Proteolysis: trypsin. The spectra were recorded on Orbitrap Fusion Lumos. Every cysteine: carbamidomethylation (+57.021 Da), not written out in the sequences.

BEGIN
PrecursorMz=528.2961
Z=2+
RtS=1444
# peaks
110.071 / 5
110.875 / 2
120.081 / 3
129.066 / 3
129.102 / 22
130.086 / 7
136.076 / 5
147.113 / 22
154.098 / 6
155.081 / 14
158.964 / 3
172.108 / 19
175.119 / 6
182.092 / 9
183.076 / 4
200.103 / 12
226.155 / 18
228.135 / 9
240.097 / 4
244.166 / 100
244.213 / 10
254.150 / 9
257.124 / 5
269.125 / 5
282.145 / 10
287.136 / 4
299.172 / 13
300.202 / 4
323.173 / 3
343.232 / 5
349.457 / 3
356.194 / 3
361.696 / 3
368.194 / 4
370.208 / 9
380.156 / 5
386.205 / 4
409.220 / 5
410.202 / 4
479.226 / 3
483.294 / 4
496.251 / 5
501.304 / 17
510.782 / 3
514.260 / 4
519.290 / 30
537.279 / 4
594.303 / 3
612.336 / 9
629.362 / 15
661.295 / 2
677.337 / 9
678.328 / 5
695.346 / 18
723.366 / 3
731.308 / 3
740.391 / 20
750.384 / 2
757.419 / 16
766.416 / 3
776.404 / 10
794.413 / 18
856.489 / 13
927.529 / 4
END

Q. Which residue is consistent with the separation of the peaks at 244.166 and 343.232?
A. For a gap of 99.066, the match is valine (V), with residue mass 99.068.

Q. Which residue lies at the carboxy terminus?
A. K = lysine.

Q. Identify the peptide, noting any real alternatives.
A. QAVQQGTVPK
How sure: 99%
Other candidates: -

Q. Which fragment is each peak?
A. {"129.102": "y1-H2O", "130.086": "y1-NH3", "147.113": "y1", "172.108": "a2", "182.092": "b2-H2O", "183.076": "b2-NH3", "200.103": "b2", "226.155": "y2-H2O", "228.135": "int(VQ)", "244.166": "y2", "257.124": "int(QQ)", "269.125": "int(QGT-H2O)", "282.145": "b3-NH3", "287.136": "int(QGT)", "299.172": "b3", "343.232": "y3", "356.194": "int(VQQ)", "370.208": "y7-H2O++", "386.205": "int(QGTV)", "409.220": "b4-H2O", "410.202": "b4-NH3", "483.294": "y5-H2O", "501.304": "y5", "519.290": "precursor-H2O++", "537.279": "b5-H2O", "594.303": "b6-H2O", "612.336": "y6-NH3", "629.362": "y6", "695.346": "b7-H2O", "740.391": "y7-NH3", "757.419": "y7", "794.413": "b8-H2O", "856.489": "y8", "927.529": "y9"}